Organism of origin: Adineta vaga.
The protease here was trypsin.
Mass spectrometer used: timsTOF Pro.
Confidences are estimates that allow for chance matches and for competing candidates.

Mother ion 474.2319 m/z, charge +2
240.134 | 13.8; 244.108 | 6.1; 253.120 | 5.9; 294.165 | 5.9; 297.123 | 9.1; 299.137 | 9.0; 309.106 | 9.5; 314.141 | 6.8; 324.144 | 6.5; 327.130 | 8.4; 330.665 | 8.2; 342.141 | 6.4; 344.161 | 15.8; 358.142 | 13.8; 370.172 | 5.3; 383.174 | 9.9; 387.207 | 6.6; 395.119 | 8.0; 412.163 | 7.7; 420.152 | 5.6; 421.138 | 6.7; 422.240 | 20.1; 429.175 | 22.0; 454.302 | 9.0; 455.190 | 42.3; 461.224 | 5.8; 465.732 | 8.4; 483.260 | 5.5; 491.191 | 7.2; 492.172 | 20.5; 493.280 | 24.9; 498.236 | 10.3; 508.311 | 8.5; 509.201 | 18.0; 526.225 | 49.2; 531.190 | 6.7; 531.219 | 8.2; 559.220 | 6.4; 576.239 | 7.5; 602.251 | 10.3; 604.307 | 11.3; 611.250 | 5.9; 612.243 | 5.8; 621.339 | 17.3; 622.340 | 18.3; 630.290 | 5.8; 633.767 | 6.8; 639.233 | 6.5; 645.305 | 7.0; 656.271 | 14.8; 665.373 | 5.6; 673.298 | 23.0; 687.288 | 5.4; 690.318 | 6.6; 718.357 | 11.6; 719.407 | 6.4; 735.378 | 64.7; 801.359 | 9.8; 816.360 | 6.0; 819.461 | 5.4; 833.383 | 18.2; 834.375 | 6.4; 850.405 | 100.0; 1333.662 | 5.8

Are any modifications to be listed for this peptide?
No.

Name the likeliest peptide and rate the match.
{"PDNQAFQK": "firm"}

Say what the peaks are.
{"299.14": "a3", "327.13": "b3", "422.24": "y3", "429.18": "internal DNQA", "455.19": "b4", "493.28": "y4", "509.20": "b5-NH3", "526.23": "b5", "604.31": "y5-NH3", "621.34": "y5", "645.31": "a6", "656.27": "b6-NH3", "673.30": "b6", "718.36": "y6-NH3", "735.38": "y6", "801.36": "b7", "833.38": "y7-NH3", "850.41": "y7"}